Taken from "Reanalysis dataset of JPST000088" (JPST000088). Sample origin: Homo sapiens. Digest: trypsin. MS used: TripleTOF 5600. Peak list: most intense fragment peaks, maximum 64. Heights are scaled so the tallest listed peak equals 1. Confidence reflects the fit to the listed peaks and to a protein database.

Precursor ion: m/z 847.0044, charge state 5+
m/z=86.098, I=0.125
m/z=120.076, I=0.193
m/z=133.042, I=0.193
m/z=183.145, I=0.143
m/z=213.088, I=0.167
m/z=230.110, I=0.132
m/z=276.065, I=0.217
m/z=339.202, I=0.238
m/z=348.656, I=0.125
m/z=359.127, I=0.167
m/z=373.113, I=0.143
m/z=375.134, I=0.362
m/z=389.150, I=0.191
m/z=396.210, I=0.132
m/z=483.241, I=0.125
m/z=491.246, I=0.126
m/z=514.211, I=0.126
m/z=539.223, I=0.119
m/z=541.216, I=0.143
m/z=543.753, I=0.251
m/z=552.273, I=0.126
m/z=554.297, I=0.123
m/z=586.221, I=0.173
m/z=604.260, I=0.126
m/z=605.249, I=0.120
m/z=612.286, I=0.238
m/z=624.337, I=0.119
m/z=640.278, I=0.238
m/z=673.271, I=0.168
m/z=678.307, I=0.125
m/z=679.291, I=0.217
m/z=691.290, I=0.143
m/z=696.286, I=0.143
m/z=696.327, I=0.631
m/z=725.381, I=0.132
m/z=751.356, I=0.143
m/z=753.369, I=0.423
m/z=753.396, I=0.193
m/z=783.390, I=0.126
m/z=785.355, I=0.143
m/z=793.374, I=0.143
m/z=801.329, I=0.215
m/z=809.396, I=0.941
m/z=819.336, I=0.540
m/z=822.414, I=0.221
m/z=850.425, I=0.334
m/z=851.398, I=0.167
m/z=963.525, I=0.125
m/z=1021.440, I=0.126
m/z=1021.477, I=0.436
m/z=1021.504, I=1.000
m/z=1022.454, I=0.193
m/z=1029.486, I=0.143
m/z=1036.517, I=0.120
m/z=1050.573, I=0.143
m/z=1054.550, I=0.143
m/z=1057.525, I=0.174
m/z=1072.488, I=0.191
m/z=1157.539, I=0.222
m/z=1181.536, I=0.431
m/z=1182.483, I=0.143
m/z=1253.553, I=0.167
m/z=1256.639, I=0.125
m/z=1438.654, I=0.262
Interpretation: C[Carbamidomethyl]DVTQSQPLGAVPLPPADC[Carbamidomethyl]VLSTLC[Carbamidomethyl]LDAAC[Carbamidomethyl]PDLPTYC[Carbamidomethyl]R (tentative)
Observed mass: 4229.986 Da
Marked peaks:
* 86.098 = imm. L/I
* 133.042 = a1
* 276.065 = b2
* 339.202 = int(QPL)
* 348.656 = y5++
* 375.134 = b3
* 389.150 = int(C[Carbamidomethyl]LD)
* 586.221 = b5-H2O
* 640.278 = int(PPADC[Carbamidomethyl]V)
* 673.271 = b6-H2O
* 678.307 = y5-H2O
* 679.291 = y5-NH3
* 696.327 = y5
* 801.329 = b7-H2O
* 809.396 = y6
* 819.336 = b7
* 1021.477 = y8
* 1029.486 = b9
* 1157.539 = b11